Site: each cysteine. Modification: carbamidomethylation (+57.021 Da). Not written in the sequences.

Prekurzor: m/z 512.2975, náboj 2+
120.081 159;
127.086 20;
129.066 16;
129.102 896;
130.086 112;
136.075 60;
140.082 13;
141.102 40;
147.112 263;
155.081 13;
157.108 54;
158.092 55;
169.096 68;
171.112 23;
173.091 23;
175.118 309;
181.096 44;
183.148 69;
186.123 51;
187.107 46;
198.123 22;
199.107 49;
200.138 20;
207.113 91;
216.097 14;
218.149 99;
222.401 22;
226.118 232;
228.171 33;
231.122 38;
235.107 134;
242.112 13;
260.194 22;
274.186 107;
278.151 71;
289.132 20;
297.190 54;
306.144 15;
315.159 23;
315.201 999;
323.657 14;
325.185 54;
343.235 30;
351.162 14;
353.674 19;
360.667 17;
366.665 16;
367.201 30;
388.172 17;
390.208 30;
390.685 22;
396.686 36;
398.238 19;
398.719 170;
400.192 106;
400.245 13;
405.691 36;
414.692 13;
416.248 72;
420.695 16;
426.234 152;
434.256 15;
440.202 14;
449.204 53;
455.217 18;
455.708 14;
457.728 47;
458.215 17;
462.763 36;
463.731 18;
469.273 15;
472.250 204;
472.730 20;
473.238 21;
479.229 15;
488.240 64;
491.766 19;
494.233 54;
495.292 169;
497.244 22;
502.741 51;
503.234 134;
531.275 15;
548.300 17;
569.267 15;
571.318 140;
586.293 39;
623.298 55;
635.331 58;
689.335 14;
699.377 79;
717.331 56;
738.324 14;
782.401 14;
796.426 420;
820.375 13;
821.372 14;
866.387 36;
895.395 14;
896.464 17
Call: VKPQVPAER
Match confidence: near certain, 99%
Other possibilities: none
PTMs: none; Cleavages seen: 6 of 8; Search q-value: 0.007; Precursor neutral mass: 1022.580 Da; Residues whose order the peaks leave open: P6-E8
Peak identities:
157.108  y1-H2O
158.092  y1-NH3
175.118  y1
228.171  b2
325.185  internal PQV
390.208  y7-NH3++
398.719  y7++
462.763  y8++
472.250  y4
571.318  y5
699.377  y6
796.426  y7
Probably mixed in: KHNTGTDFSNSSIK, charge 3, m/z 512.58; its peaks: y1 147.112, y2 260.194, y4 434.256, y5 548.300, y6 635.331, y7 782.401

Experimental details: In terms of species, the sample is from Mus musculus. Experimental condition: material: male germ cells; fraction: fraction 2. The digest was prepared with trypsin. Mass spectrometer Q Exactive HF, fragmentation HCD.